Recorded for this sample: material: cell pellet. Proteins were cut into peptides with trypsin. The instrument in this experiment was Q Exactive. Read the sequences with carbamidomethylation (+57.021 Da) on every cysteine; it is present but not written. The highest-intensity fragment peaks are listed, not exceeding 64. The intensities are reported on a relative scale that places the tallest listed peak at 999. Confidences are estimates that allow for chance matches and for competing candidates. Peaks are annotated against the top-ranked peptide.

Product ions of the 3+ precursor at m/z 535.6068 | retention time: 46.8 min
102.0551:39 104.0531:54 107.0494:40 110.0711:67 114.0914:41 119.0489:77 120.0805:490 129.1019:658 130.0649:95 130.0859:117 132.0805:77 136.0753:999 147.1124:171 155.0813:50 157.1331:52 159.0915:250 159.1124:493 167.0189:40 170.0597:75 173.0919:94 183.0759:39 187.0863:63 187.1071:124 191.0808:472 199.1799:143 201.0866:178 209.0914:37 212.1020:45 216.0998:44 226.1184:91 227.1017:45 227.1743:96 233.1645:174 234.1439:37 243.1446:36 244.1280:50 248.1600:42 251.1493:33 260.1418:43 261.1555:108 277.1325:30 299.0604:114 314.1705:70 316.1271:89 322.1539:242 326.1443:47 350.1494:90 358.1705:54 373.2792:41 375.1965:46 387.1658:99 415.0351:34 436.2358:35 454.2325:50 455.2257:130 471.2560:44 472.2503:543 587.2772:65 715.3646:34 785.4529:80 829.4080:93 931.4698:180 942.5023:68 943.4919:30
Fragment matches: [(147.1124, "y1"), (261.1555, "y2"), (375.1965, "y3"), (472.2503, "y4"), (587.2772, "y5"), (715.3646, "y6"), (829.4080, "y7"), (942.5023, "y8"), (350.1494, "b2"), (129.1019, "y1-H2O"), (130.0859, "y1-NH3"), (243.1446, "y2-H2O"), (244.1280, "y2-NH3"), (358.1705, "y3-NH3"), (455.2257, "y4-NH3"), (322.1539, "a2"), (314.1705, "int(EAI)"), (326.1443, "int(PNN)"), (387.1658, "int(WEA)"), (471.2560, "int(LNKD)"), (102.0551, "imm(E)"), (136.0753, "imm(Y)"), (159.0915, "imm(W)")]
Peptide call: YWEAILNKDPNNK, probability 99%
Modified residues: none
Theoretical neutral mass: 1603.7995 Da
Precursor mass error: -0.6 ppm
Backbone bonds with an ion: 9 of 12
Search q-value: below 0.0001
From protein: Tetratricopeptide repeat protein (HMPREF9195_00105, A0AA87NNY9)
Location: 264-276
Neutral mass: 1603.799 Da